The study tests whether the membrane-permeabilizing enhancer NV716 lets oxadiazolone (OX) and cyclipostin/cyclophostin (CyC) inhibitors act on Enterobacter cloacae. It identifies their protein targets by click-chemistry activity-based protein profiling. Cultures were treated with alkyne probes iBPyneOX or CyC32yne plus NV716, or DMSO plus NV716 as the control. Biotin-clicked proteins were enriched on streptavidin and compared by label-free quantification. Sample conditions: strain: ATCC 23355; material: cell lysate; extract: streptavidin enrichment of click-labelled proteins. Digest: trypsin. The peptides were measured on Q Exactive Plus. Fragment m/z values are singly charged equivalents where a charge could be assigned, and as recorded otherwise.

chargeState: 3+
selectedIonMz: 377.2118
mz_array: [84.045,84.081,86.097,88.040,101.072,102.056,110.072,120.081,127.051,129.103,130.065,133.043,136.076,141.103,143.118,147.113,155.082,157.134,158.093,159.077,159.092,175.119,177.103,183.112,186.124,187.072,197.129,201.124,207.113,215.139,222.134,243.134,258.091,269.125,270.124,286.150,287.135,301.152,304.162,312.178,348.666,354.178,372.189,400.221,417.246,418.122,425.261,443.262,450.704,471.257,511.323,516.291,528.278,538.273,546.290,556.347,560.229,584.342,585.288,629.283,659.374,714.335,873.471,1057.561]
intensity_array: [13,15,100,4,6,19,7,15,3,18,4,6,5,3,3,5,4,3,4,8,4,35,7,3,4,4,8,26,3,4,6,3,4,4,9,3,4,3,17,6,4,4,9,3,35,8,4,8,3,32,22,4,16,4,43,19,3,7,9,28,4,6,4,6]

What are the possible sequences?
AGKDVLEIER, probability 0.99

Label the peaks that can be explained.
| m/z | ion |
|---|---|
| 175.119 | y1 |
| 304.162 | y2 |
| 417.246 | y3 |
| 546.290 | y4 |
| 659.374 | y5 |
| 873.471 | y7 |
| 372.189 | b4 |
| 471.257 | b5 |
| 584.342 | b6 |
| 158.093 | y1-NH3 |
| 286.150 | y2-H2O |
| 287.135 | y2-NH3 |
| 400.221 | y3-NH3 |
| 528.278 | y4-H2O |
| 354.178 | b4-H2O |
| 101.072 | a2 |
| 443.262 | a5 |
| 556.347 | a6 |
| 186.124 | internal-GK |
| 215.139 | internal-LE-CO |
| 243.134 | internal-LE |
| 301.152 | internal-GKD |
| 84.045 | imm E-H2O |
| 84.081 | imm K-NH3 |
| 86.097 | imm L/I |
| 88.040 | imm D |
| 102.056 | imm E |

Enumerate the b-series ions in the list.
b4, b5 and b6.

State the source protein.
Arabinose 5-phosphate isomerase (WP5S18C02_43870, A0A6S5JRB7), residues 15 to 24 (not unique: other genes encoding it, 6).

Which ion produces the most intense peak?
m/z 86.097 is imm L/I: the immonium ion of leucine or isoleucine.

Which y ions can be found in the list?
y1, y2, y3, y4, y5 and y7.